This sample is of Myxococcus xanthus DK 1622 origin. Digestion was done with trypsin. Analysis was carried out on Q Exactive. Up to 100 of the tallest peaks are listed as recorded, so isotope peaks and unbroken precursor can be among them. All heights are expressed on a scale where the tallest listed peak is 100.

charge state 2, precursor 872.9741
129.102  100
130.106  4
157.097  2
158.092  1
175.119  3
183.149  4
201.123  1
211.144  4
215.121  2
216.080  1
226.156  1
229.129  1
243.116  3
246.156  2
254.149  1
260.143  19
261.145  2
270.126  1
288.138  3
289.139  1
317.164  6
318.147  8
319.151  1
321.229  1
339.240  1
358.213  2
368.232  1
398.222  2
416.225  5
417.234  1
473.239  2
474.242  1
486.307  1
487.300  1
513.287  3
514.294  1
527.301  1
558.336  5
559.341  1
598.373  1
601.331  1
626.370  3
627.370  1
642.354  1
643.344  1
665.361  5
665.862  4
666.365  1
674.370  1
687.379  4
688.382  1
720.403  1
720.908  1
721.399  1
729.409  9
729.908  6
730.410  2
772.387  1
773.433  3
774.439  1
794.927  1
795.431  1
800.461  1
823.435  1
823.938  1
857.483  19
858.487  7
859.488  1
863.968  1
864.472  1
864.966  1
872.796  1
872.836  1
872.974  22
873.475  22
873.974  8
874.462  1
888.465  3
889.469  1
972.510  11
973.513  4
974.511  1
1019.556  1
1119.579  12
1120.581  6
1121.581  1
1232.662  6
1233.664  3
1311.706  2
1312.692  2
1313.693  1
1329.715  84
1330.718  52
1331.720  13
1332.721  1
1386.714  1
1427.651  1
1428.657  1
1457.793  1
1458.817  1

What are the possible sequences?
VGMKPLFDGLEAAGIAR
Est. probability: 99%

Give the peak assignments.
m/z 129.102: a2
m/z 130.106: a2 iso1
m/z 157.097: b2
m/z 158.092: y1-NH3
m/z 175.119: y1
m/z 183.149: internal PL-CO
m/z 211.144: internal PL
m/z 226.156: internal KP
m/z 229.129: y2-NH3
m/z 246.156: y2
m/z 260.143: a3
m/z 261.145: a3 iso1
m/z 270.126: b3-H2O
m/z 288.138: b3
m/z 289.139: b3 iso1
m/z 317.164: internal GMK
m/z 339.240: internal KPL
m/z 358.213: internal PLF
m/z 398.222: b4-H2O
m/z 473.239: internal PLFD
m/z 474.242: internal PLFD iso1
m/z 486.307: internal KPLF
m/z 487.300: y5
m/z 513.287: b5
m/z 514.294: b5 iso1
m/z 558.336: y6
m/z 559.341: y6 iso1
m/z 598.373: a6
m/z 626.370: b6
m/z 627.370: b6 iso1
m/z 643.344: internal PLFDGL
m/z 665.361: y13 2+
m/z 665.862: y13 2+ iso1
m/z 666.365: y13 2+ iso2
m/z 687.379: y7
m/z 688.382: y7 iso1
m/z 720.403: y14-H2O 2+
m/z 720.908: y14-H2O 2+ iso1
m/z 729.409: y14 2+
m/z 729.908: y14 2+ iso1
m/z 730.410: y14 2+ iso2
m/z 773.433: b7
m/z 774.439: b7 iso1
m/z 794.927: y15 2+
m/z 795.431: y15 2+ iso1
m/z 800.461: y8
m/z 823.435: y16 2+
m/z 823.938: y16 2+ iso1
m/z 857.483: y9
m/z 858.487: y9 iso1
m/z 859.488: y9 iso2
m/z 863.968: prec-H2O 2+
m/z 864.472: prec-H2O 2+ iso1
m/z 864.966: prec-H2O 2+ iso2
m/z 872.974: prec 2+
m/z 873.475: prec 2+ iso1
m/z 873.974: prec 2+ iso2
m/z 888.465: b8
m/z 889.469: b8 iso1
m/z 972.510: y10
m/z 973.513: y10 iso1
m/z 974.511: y10 iso2
m/z 1119.579: y11
m/z 1120.581: y11 iso1
m/z 1121.581: y11 iso2
m/z 1232.662: y12
m/z 1233.664: y12 iso1
m/z 1311.706: y13-H2O
m/z 1312.692: y13-NH3
m/z 1313.693: y13-NH3 iso1
m/z 1329.715: y13
m/z 1330.718: y13 iso1
m/z 1331.720: y13 iso2
m/z 1332.721: y13 iso3
m/z 1386.714: b14

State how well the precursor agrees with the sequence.
Expected m/z 872.9744; deviation -0.3 ppm.